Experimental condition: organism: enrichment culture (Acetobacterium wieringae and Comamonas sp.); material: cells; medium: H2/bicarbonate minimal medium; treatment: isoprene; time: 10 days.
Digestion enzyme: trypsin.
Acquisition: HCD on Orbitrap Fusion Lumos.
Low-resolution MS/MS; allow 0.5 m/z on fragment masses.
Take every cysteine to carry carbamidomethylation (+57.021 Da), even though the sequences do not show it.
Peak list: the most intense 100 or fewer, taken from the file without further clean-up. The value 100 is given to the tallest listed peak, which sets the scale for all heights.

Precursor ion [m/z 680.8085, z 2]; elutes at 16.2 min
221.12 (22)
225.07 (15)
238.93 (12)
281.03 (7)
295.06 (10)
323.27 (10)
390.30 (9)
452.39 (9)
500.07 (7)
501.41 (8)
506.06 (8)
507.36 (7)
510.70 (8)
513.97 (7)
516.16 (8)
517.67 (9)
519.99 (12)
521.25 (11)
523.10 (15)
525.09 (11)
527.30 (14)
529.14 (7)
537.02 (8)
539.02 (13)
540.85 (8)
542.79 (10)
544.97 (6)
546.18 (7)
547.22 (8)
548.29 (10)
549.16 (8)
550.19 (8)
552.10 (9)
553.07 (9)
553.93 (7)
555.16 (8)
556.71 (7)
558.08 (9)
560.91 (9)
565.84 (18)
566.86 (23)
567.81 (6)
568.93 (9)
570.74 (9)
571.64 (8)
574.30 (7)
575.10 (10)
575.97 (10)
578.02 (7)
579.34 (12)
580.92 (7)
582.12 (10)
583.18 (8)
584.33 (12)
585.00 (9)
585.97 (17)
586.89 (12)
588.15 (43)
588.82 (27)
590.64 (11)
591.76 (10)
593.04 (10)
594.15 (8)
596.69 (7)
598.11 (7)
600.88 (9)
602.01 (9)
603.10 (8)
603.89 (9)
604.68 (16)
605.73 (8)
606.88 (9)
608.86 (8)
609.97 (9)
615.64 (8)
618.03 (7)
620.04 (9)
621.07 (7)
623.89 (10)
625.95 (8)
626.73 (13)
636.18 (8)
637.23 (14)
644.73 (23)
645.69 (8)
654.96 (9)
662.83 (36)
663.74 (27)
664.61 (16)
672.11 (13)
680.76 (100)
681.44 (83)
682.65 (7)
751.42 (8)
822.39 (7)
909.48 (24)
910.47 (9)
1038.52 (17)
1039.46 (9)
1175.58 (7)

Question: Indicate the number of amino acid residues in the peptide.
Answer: Residue count: 13.

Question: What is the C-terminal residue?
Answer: The residue is arginine (R).

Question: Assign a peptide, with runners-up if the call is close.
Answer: GQHESASHHASGR
Probability correct: 99%

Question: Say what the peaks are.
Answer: b3 = 323.27; y4 = 390.30; y10++ = 519.99; b5-H2O = 521.25; y5 = 527.30; precursor-H2O++ = 672.11; y7 = 751.42; y8 = 822.39; y9 = 909.48; y9 M+1 = 910.47; y10 = 1038.52; y10 M+1 = 1039.46; y11 = 1175.58